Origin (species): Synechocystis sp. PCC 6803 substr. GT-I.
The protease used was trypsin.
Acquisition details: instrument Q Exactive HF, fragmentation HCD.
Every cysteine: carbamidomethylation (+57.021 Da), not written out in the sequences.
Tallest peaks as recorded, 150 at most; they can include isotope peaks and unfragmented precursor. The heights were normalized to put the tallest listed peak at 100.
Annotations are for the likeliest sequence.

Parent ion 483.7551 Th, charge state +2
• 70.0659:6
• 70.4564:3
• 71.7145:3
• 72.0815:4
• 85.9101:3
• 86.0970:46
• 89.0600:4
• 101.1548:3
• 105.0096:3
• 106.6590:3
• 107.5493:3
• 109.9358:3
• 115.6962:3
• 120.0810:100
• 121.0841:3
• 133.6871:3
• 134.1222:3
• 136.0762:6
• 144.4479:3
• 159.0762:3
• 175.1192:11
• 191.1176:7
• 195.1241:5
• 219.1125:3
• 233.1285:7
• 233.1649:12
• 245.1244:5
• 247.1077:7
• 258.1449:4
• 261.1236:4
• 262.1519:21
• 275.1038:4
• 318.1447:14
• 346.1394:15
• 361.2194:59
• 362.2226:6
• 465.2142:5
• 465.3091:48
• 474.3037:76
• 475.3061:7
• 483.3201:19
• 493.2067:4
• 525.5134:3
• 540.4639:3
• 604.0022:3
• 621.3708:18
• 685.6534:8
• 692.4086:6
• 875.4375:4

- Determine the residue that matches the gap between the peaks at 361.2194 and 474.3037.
  It works out to 113.0843, which fits leucine or isoleucine (L/I) (residue mass 113.0841).

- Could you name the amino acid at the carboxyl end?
  The residue is arginine (R).

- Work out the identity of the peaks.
  72.08 V immonium, 86.10 L/I immonium, 120.08 F immonium, 121.08 F immonium M+1, 136.08 Y immonium, 175.12 y1, 191.12 int. AF-CO, 219.11 int. AF, 245.12 y2-NH3, 247.11 a2, 262.15 y2, 275.10 b2, 318.14 a3, 346.14 b3, 361.22 y3, 362.22 y3 M+1, 465.21 a4, 474.30 y4, 475.31 y4 M+1, 493.21 b4, 621.37 y5, 692.41 y6

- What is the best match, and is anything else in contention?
  [Gln->pyro-Glu]-QYAFIVSR
Match confidence: confident

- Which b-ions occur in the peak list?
  b2, b3 and b4.

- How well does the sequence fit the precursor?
  The theoretical m/z is 483.7558, which gives an error of -1.5 ppm.